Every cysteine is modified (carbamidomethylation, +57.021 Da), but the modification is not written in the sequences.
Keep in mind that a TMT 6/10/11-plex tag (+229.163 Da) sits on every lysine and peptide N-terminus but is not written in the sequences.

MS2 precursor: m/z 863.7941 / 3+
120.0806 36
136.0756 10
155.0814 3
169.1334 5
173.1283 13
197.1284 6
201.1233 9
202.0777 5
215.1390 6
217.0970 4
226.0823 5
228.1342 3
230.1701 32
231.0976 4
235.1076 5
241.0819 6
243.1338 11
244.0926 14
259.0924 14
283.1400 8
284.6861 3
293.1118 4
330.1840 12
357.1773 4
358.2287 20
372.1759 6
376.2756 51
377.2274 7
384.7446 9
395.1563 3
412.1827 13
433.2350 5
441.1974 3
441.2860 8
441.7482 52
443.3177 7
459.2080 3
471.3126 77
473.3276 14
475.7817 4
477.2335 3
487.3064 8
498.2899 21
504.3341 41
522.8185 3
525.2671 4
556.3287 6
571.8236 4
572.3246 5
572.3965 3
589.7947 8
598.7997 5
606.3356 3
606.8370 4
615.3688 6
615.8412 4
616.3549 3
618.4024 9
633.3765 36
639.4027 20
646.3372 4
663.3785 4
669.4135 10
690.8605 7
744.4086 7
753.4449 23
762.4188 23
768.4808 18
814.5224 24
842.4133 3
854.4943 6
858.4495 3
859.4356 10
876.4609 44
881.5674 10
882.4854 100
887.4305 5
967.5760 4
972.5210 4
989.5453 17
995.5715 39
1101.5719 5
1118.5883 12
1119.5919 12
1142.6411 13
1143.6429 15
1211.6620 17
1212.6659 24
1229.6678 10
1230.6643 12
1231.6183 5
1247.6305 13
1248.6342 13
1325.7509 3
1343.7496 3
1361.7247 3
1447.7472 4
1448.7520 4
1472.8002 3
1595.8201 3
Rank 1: QIPANEIFSIEELNEEQK
Confidence: near certain
Molecular formula: C109[13C]8H187N25[15N]2O38
Calculated mass: 2588.3739 Da
Error: -5.2 ppm
Share of listed intensity explained: 73%
Backbone bonds with an ion: 16 of 17
Source protein: Acyl-CoA dehydrogenase (EU348_21935, A0A411DTL8)
Position in protein: 13-30
Neutral mass: 2588.360 Da
Annotation:
120.0806  imm. F
173.1283  int SI-CO
201.1233  int SI
215.1390  int EI-CO
217.0970  int FS-H2O
226.0823  int NE-H2O
228.1342  int LN
230.1701  tag ion
231.0976  int EE-CO
235.1076  int FS
241.0819  int EE-H2O
243.1338  int EI
244.0926  int NE
259.0924  int EE
283.1400  int PAN
357.1773  int NEI
358.2287  b1
372.1759  int IEE
376.2756  y1
412.1827  int PANE
443.3177  a2
459.2080  int SIEE
471.3126  b2
477.2335  int EIFS
487.3064  y2-NH3
504.3341  y2
525.2671  int PANEI
615.3688  y3-H2O
616.3549  y3-NH3
633.3765  y3
639.4027  b4
744.4086  y4-H2O
753.4449  b5
762.4188  y4
854.4943  a6
858.4495  y5-H2O
859.4356  y5-NH3
876.4609  y5
882.4854  b6
967.5760  a7
972.5210  y6-NH3
989.5453  y6
995.5715  b7
1101.5719  y7-NH3
1118.5883  y7
1119.5919  y7 M+1
1142.6411  b8
1143.6429  b8 M+1
1211.6620  b9-H2O
1212.6659  b9-H2O M+1
1229.6678  b9
1230.6643  b9 M+1
1247.6305  y8
1248.6342  y8 M+1
1447.7472  y10
1448.7520  y10 M+1

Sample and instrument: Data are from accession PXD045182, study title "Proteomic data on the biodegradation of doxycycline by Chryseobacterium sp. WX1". The sample was obtained from Chryseobacterium sp. P567. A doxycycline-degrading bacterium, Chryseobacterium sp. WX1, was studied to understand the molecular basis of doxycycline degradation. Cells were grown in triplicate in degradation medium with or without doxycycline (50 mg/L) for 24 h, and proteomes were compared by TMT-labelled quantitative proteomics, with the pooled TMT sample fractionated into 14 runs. Conditions of this sample: strain: WX1; material: cells; time: 24 h; medium: doxycycline degradation medium. Digested with trypsin. Note that the data were acquired on Orbitrap Exploris 480 with HCD fragmentation.